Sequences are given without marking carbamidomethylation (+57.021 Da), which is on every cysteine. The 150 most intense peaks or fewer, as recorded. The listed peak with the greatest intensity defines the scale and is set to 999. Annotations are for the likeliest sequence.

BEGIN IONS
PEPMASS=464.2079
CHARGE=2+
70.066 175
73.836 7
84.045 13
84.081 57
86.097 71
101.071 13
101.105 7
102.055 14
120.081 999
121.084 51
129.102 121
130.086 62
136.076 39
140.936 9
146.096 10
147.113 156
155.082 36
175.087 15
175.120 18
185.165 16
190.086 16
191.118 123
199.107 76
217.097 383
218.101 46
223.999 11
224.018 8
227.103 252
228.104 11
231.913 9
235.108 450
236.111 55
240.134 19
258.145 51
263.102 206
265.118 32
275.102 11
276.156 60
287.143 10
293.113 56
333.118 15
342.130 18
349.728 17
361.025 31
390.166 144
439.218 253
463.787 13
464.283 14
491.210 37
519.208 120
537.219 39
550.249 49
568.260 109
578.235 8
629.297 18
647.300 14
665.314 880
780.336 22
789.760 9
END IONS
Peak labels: [(147.113, "y1 +K"), (276.156, "y2 +E"), (439.218, "y3 +Y"), (568.260, "y4 +E"), (665.314, "y5 +P"), (780.336, "y6 +D"), (263.102, "b2 +FD"), (129.102, "y1-H2O"), (130.086, "y1-NH3"), (258.145, "y2-H2O"), (550.249, "y4-H2O"), (647.300, "y5-H2O"), (235.108, "a2"), (199.107, "internal-PE-CO"), (227.103, "internal-PE"), (265.118, "internal-EY-CO"), (275.102, "internal-EY-H2O"), (293.113, "internal-EY"), (342.130, "internal-DPE"), (390.166, "internal-PEY"), (519.208, "internal-PEYE"), (70.066, "imm P"), (84.045, "imm E-H2O"), (84.081, "imm K-NH3"), (102.055, "imm E"), (120.081, "imm F"), (136.076, "imm Y"), (121.084, "imm F iso1"), (228.104, "internal-PE iso1"), (236.111, "a2 iso1")]
Candidate peptides: {"FDPEYEK": "high"}
PTMs: none
Elemental formula: C43H58N8O15
Error: -1.0 ppm
Backbone bonds with an ion: 6 of 6
Source protein: Catalase-peroxidase (katG, A0A2J8CR15)
Location: 397-403
Taxon: Verticillium dahliae
Observed mass: 926.401 Da
Residues whose order the peaks leave open: none

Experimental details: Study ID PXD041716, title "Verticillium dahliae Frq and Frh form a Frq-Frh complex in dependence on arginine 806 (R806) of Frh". The material is from Verticillium dahliae JR2. Sample details: strain: JR2; material: mycelium; medium: simulated xylem medium; time: 2 days; extract: GFP pull-down eluate. The proteins underwent trypsin digestion. Instrument | Q Exactive HF. Where isotope peaks gave a fragment's charge, it was converted to its singly charged m/z.